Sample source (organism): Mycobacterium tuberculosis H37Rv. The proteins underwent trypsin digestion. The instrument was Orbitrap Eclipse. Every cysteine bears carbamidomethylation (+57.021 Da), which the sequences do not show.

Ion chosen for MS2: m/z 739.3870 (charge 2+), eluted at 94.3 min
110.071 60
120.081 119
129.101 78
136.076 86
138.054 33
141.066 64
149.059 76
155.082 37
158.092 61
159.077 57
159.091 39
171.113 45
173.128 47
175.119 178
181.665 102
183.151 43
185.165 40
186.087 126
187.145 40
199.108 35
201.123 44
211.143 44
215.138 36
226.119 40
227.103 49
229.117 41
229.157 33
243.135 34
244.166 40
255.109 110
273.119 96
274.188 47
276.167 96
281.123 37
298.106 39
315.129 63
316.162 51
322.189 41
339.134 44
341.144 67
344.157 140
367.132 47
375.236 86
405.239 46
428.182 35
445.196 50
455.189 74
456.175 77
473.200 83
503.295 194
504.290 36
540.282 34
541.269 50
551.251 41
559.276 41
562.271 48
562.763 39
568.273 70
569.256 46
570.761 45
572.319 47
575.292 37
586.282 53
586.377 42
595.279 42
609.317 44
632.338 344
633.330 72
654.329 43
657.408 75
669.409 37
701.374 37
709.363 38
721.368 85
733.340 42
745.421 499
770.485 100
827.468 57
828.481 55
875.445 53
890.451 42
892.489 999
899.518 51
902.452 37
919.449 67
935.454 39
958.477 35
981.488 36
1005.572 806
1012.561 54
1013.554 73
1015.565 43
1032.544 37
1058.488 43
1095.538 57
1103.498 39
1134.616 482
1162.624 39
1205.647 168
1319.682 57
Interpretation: GTNAELFIEQVTR (high, 99%)
PTMs: none
Chemical formula: C64H104N18O22
Calculated monoisotopic mass: 1476.7573 Da
Mass error: +1.5 ppm
Bond coverage: 11 of 12
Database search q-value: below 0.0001
Protein's organism: Mycobacterium tuberculosis
Observed mass: 1476.759 Da
Marked peaks:
* 120.081 = Imm-F
* 141.066 = b2-H2O+
* 158.092 = y1-NH3+
* 159.077 = b2+
* 173.128 = internal-VT-CO
* 175.119 = y1+
* 186.087 = internal-NA
* 201.123 = internal-VT
* 215.138 = internal-EL-CO
* 243.135 = internal-EL
* 255.109 = b3-H2O+
* 273.119 = b3+
* 276.167 = y2+
* 315.129 = internal-NAE
* 316.162 = a4+
* 344.157 = b4+
* 375.236 = y3+
* 455.189 = b5-H2O+
* 456.175 = b5-NH3+
* 473.200 = b5+
* 503.295 = y4+
* 568.273 = b6-H2O+
* 569.256 = b6-NH3+
* 586.282 = b6+
* 632.338 = y5+
* 745.421 = y6+
* 892.489 = y7+
* 1005.572 = y8+
* 1134.616 = y9+
* 1205.647 = y10+
* 1319.682 = y11+